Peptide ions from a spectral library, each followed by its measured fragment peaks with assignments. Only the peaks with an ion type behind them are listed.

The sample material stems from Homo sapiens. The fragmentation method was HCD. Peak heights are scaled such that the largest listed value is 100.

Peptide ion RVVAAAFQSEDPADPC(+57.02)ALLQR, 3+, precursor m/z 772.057
(101.071 14.21) imm(Q)
(102.055 8.26) imm(E)
(120.081 50.98) b2-NH3²⁺
(141.102 10.30) internal PA-CO
(169.097 10.27) internal PA
(175.119 10.28) y1
(185.126 7.85) internal AL
(217.081 8.29) internal SE
(258.088 7.34) internal PC(+57.02)
(276.133 9.65) internal FQ
(284.123 32.71) internal DPA
(303.177 9.74) y2
(332.108 10.96) internal SED
(358.215 6.92) b7²⁺
(399.150 12.92) internal DPAD
(416.261 15.14) y3
(429.236 24.80) y7²⁺
(497.320 16.44) b5
(529.344 8.17) y4
(568.357 55.37) b6
(570.794 29.25) y10²⁺
(600.382 9.00) y5
(715.424 31.71) b7
(760.413 8.21) y6
(843.487 25.42) b8
(857.463 100.00) y7
(972.490 23.34) y8
(1043.521 10.00) y9
(1059.565 13.85) b10
(1140.580 43.41) y10
(1174.582 47.95) b11
(1255.611 11.69) y11
(1457.712 11.20) b14
Probability correct: 99%

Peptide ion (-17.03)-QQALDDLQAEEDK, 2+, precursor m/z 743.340
(129.102 13.89) y1-H2O
(130.086 16.97) y1-NH3
(147.113 20.28) y1
(201.123 10.44) internal LD-CO
(212.103 15.49) a2
(229.118 12.56) internal LD
(240.098 100.00) b2
(242.151 11.55) internal LQ
(244.129 7.88) y2-H2O
(262.140 28.03) y2
(300.156 16.37) internal ALD
(311.135 95.90) b3
(344.146 14.88) internal LDD
(373.171 12.98) y3-H2O
(391.183 19.93) y3
(396.225 16.32) a4
(415.182 15.92) internal ALDD
(424.219 12.33) b4
(520.226 38.70) y4
(591.263 42.92) y5
(702.294 14.09) y6-NH3
(719.324 19.54) y6
(832.405 13.35) y7
(947.434 22.29) y8
(1044.447 11.63) y9-H2O
(1062.457 62.99) y9
Probability correct: 99%

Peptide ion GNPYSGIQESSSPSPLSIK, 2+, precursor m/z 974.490
(147.113 6.52) y1
(172.072 9.25) b2
(233.129 33.67) internal PY-CO
(241.130 4.82) a3
(252.099 6.41) b3-NH3
(260.198 5.39) y2
(261.124 20.91) internal PY
(269.126 20.95) b3
(347.232 20.36) y3
(348.157 27.15) internal PYS
(415.163 7.50) b4-NH3
(502.192 9.91) b5-NH3
(519.219 5.90) b5
(557.365 25.76) y5
(559.214 7.71) b6-NH3
(576.245 7.73) b6
(646.325 8.05) internal PYSGIQ
(672.301 9.15) b7-NH3
(689.329 17.88) b7
(741.454 45.83) y7
(828.491 18.07) y8
(879.962 8.73) y17-H2O²⁺
(880.446 8.86) y17-NH3²⁺
(888.961 50.59) y17²⁺
(889.458 100.00) y17²⁺+i
(915.513 25.56) y9
(1002.545 41.33) y10
(1131.598 24.57) y11
(1242.642 21.53) y12-NH3
(1259.659 50.49) y12
(1372.735 7.83) y13
(1429.739 31.42) y14
(1516.793 25.24) y15
Probability correct: 99%

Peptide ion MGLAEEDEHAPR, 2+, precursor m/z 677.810
(175.119 15.98) y1
(189.069 17.93) b2
(272.172 68.82) y2
(302.153 68.88) b3
(343.207 28.73) y3
(480.268 17.70) y4
(527.232 26.16) y9²⁺
(609.312 18.42) y5
(612.285 26.54) y11²⁺
(724.333 25.75) y6
(853.379 73.85) y7
(982.420 86.65) y8
(1053.462 100.00) y9
Probability correct: 99%